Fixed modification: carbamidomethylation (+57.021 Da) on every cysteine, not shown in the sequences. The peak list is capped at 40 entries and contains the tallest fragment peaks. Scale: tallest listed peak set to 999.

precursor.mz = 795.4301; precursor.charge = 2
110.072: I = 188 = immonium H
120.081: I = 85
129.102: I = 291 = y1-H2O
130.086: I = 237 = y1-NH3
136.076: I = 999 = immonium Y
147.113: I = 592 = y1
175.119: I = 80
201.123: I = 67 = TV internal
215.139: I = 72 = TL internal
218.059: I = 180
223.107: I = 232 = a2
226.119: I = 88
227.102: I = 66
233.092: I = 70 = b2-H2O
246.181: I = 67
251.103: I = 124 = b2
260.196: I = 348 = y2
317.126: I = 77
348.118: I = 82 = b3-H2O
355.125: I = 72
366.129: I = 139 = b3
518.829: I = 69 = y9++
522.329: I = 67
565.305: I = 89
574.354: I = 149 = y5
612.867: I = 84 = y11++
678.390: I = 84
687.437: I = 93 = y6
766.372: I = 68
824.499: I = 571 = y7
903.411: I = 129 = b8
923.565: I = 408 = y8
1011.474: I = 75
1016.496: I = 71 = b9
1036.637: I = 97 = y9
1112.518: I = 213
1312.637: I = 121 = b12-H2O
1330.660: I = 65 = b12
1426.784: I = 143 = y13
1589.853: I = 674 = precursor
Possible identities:
  YSDSTLVHINTVIK (0.99)
Formula: C71H116N18O23
Calculated mass: 1588.8461 Da
Error: -0.3 ppm
Share of listed intensity explained: 82%
Bonds covered: 10 of 13
Protein's organism: Danio rerio
Neutral mass: 1588.846 Da

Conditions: The specimen is from Danio rerio. The sample: material: larval heads. Digested with trypsin. Recorded on Q Exactive. These are deconvoluted peaks, so an ion of higher charge, the precursor included, can appear at its 1+ m/z.